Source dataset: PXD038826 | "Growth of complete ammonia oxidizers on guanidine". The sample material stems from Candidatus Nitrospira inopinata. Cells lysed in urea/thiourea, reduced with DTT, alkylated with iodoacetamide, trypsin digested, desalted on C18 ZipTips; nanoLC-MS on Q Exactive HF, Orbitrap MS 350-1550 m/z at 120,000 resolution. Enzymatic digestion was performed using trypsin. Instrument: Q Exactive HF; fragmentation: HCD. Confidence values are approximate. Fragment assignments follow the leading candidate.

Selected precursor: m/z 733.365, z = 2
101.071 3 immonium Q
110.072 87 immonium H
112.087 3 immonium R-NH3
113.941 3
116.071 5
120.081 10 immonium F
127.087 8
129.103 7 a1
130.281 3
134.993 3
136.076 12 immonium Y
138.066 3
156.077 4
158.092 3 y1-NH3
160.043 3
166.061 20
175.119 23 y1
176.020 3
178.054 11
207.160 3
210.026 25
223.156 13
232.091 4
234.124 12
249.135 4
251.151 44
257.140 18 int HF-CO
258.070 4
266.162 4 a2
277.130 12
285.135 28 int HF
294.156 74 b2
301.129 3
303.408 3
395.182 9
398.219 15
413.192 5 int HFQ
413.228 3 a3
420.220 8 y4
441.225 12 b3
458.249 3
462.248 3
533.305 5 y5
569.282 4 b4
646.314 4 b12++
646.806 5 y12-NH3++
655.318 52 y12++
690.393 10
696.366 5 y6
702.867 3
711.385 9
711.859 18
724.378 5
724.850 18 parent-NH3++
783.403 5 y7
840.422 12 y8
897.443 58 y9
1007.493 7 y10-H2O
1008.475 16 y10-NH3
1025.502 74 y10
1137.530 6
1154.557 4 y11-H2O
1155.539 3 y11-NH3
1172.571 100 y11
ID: [Carbamyl]-IHFQGGSYLGTSR
Chance of being right: 75%